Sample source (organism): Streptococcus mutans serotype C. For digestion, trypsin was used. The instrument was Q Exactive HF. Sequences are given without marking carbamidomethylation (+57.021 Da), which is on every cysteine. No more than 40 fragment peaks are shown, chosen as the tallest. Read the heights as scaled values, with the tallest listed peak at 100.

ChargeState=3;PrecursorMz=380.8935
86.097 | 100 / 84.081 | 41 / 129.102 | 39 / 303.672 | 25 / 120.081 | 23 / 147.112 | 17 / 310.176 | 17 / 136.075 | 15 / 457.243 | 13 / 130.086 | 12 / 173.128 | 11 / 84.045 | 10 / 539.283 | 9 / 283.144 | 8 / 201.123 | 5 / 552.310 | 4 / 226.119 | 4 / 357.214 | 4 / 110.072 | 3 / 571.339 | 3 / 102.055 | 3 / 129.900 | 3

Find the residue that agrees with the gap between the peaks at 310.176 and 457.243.
The residue matching the gap of 147.067 is phenylalanine (F), residue mass 147.068.

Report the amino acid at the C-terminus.
Lysine, written K.

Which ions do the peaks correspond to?
86.097 [L/I immonium], 84.081 [K-NH3 immonium], 129.102 [y(1)-H2O], 120.081 [F immonium], 147.112 [y(1)], 310.176 [y(2)], 136.075 [Y immonium], 457.243 [y(3)], 130.086 [y(1)-NH3], 173.128 [internal SL-CO], 84.045 [E-H2O immonium], 201.123 [internal SL], 571.339 [b(5)], 102.055 [E immonium]

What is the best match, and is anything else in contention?
  LKSLEIFYK (very high)

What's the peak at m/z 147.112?
That peak, m/z 147.112, is y(1): the last residue (K), charge 1+.

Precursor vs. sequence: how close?
That is an error of -0.3 ppm, since the calculated m/z is 380.8936.

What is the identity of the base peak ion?
Identity of m/z 86.097: L/I immonium - the immonium ion of leucine or isoleucine.

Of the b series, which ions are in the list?
b5.